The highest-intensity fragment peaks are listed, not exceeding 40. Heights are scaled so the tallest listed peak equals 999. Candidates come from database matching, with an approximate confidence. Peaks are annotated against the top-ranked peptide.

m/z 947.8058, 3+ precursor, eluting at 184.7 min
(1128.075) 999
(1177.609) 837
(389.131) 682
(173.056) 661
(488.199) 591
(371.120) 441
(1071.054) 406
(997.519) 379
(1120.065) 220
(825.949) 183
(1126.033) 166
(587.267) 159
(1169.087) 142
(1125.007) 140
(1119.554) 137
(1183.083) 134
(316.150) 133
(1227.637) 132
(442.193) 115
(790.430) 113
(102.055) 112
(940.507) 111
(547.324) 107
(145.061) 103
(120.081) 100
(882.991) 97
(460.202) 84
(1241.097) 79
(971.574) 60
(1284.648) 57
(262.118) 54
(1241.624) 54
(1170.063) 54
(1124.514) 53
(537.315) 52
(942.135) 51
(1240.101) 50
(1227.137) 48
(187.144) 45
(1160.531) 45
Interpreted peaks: {"y14++": 790.430, "y15++ +A": 825.949, "y18++ +DDI": 997.519, "y19++ +F": 1071.054, "y20++ +N": 1128.075, "y21++ +V": 1177.609, "y22++ +V": 1227.137, "y23++ +D": 1284.648, "b1+ +(carb)-E": 173.056, "b3+ +TD": 389.131, "b4+ +V": 488.199, "b5+ +V": 587.267, "y20-NH3++": 1119.554, "y21-NH3++": 1169.087, "b3-H2O+": 371.120, "a1+": 145.061, "a4+": 460.202, "precursor-NH3+++": 942.135, "internal NF": 262.118, "internal TDV": 316.150, "imm(E)": 102.055, "imm(F)": 120.081, "y20-NH3++ isotope": 1120.065, "y22++ isotope": 1227.637}
Putative peptide: (carb)-ETDVVNFDDIASSENLLHLTANRPK
Match confidence: very likely
Other contenders: none found
Molecular formula: C121H193N35O44
Calculated monoisotopic mass: 2840.3941 Da
Backbone bonds with an ion: 9 of 24
Protein's organism: Homo sapiens
Precursor neutral mass: 2840.396 Da

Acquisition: This sample is of Homo sapiens origin. Sample details: material: cells; strain: 143B.TK- and its rho0 derivative (mixed); method: SILAC labelling, Q Exactive; silac mix: rho0 cells versus parental 143B.TK- cells. Protein cleavage by trypsin. Fragmentation was carried out by HCD.